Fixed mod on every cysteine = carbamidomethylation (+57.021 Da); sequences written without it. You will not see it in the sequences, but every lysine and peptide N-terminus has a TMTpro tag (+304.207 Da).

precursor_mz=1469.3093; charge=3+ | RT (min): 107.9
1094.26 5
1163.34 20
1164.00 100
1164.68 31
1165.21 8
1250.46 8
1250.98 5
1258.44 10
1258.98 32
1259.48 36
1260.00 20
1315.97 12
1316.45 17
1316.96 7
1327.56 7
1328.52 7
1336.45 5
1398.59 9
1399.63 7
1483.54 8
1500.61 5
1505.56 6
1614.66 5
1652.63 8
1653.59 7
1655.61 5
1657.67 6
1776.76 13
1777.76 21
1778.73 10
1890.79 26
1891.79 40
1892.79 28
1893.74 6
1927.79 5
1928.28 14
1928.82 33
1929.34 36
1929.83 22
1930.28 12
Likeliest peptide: WESNYNTQATNYNPGDQSTDYGIFQINSHYWCNN
P(correct): 0.60
Measured neutral mass: 4404.906 Da
Peak labels: 1094.26 [y8+], 1258.98 [y21++], 1315.97 [y22++], 1327.56 [b8+], 1398.59 [b9+], 1399.63 [b9+ isotope], 1652.63 [y13+], 1653.59 [y13+ isotope], 1776.76 [b12+], 1890.79 [b13+]

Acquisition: Source species: Macaca mulatta. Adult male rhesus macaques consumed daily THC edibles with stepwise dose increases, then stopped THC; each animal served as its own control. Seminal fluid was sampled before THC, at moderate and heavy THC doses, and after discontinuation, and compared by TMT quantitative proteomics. Seminal fluid proteins digested on S-Trap micro with trypsin, labelled with TMTpro 18-plex in two plexes with pooled references; 2D reversed-phase fractionation (20 fractions), 140-min LC, Orbitrap Fusion SPS-MS3. Recorded for this sample: run type: fraction series; material: seminal fluid; mixed conditions: pre-THC, moderate THC, heavy THC and post-discontinuation samples plus pooled reference. The digest was prepared with trypsin. Run on Orbitrap Fusion. MS2 resolution: low (0.5 m/z tolerance).